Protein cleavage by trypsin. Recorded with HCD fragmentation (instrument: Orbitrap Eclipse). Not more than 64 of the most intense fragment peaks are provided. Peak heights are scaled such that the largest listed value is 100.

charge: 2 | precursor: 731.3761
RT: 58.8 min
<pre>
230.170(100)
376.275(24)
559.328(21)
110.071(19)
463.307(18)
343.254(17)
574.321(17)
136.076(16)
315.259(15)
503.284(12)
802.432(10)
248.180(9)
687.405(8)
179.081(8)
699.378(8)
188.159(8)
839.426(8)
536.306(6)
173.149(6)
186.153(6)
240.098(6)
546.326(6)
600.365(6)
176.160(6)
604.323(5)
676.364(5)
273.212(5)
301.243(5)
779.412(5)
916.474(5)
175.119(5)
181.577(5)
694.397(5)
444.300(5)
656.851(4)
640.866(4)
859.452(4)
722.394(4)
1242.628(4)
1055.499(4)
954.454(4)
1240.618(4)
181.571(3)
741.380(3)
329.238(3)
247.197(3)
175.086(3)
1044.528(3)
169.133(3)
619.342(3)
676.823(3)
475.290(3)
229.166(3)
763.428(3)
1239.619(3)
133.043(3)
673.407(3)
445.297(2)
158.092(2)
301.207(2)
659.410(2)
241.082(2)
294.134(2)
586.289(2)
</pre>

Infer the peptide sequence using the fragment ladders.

Neutral precursor mass: 1460.738 Da, from m/z 731.3761 at charge 2+.

Start at 1.007 (a proton) and follow the b series from the N-terminus:
b1 343.254: +342.247 = L/I with the terminal +229.16
b2 444.300: +101.046 = T
b3 559.328: +115.028 = D
b4 722.394: +163.066 = Y
b5 779.412: +57.018 = G
The gap from the last b ion to the whole peptide (MH+, less water) is 664.32, which corresponds to a stretch that the mass alone does not identify

What the steps support is (+229.16)-LTDYG<664.32>; they leave the rest open. Any L could be I.

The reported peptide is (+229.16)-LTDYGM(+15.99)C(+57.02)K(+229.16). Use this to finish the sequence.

The gap of 664.32 is M(+15.99)C(+57.02)K(+229.16), calculated 664.324.
The whole peptide comes to 1460.741 Da, against 1460.738 measured.

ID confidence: 0.99
Fragment assignments: 133.043 -> imm. C(cam), 136.076 -> imm. Y, 230.170 -> whole tag, 315.259 -> a(1), 343.254 -> b(1), 376.275 -> y(1), 444.300 -> b(2), 536.306 -> y(2), 559.328 -> b(3), 619.342 -> y(3)-CH4SO, 676.364 -> y(4)-CH4SO, 694.397 -> a(4), 699.378 -> precursor-CH4SO 2+, 722.394 -> b(4), 779.412 -> b(5), 839.426 -> y(5)-CH4SO, 954.454 -> y(6)-CH4SO, 1055.499 -> y(7)-CH4SO
Further peaks fit a co-eluting peptide: (+229.16)-LC(+57.02)ALDGGQEQQYHSK(+229.16) (3+, m/z 731.38): 463.307 -> y(2), 503.284 -> b(2), 574.321 -> b(3), 600.365 -> y(3), 687.405 -> b(4), 763.428 -> y(4), 802.432 -> b(5), 859.452 -> b(6), 916.474 -> b(7), 1044.528 -> b(8)